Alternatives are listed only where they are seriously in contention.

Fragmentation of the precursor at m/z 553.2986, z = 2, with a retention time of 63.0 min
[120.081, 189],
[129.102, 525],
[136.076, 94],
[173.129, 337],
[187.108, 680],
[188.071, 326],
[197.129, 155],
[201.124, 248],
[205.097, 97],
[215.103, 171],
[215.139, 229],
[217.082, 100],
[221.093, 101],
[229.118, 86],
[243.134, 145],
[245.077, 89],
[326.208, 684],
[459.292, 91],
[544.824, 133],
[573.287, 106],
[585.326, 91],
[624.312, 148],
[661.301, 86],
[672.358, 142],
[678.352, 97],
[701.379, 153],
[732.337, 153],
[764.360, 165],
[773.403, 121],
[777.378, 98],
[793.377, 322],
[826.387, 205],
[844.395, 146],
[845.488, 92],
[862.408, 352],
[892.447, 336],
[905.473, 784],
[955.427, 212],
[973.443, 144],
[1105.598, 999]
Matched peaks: y1 +W at 205.10, y6 at 777.38, y7 +K at 905.47, b2 +TV at 201.12, b6 at 672.36, b7 +T at 773.40, a2 at 173.13
Candidate sequences:
- TVKDDLTKW (almost certain)
Molecular formula: C50H80N12O16 | Calculated monoisotopic mass: 1104.5815 Da | Mass error: +1.0 ppm | Explained intensity: 19% | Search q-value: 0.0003 | Measured neutral mass: 1104.583 Da | Order not fixed by the main ion series: T1-V2, D4-L6

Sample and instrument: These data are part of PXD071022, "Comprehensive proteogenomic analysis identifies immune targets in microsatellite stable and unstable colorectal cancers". The biological source of the sample is Homo sapiens. Sample details: material: primary tumor tissue (large intestine); clinical group: colorectal adenocarcinoma; extract: HLA class I peptides (W6/32 immunoprecipitation). No protease digestion was performed before the peptides were measured. Run on Orbitrap Ascend.